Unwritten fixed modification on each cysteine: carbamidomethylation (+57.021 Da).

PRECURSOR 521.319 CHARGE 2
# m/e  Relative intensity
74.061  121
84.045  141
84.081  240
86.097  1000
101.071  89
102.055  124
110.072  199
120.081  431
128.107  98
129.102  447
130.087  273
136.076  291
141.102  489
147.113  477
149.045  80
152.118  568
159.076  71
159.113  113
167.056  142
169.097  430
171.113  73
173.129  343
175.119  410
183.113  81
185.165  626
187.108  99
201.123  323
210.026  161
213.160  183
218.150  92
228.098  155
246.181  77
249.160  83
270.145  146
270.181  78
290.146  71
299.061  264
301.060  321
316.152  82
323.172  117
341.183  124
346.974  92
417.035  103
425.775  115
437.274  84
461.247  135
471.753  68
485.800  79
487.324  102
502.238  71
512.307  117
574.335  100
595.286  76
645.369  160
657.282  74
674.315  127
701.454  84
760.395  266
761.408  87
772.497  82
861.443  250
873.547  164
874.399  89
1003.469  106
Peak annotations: y1 +K at 147.113, y2 +V at 246.181, y6 at 701.454, y7 +A at 772.497, y8 +T at 873.547, y8^2 at 437.274, b2 +[Delta:H(2)C(2)]-AA at 169.097, b3 +T at 270.145, b4 +A at 341.183, y1-H2O at 129.102, y1-NH3 at 130.087, b4-H2O at 323.172, a2 at 141.102, imm T at 74.061, imm K-NH3 at 84.081, imm L/I at 86.097
Candidate: [Delta:H(2)C(2)]-AATALKDVVK (prob. 60%)
Precursor neutral mass: 1040.623 Da

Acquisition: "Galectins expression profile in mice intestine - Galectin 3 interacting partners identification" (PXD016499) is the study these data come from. The analysed material came from Mus musculus. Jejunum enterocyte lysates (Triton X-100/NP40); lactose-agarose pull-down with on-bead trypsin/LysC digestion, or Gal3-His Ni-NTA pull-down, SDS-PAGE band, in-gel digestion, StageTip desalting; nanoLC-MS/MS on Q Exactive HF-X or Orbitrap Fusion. The peptides result from digestion with trypsin. Peptide fragmentation: HCD.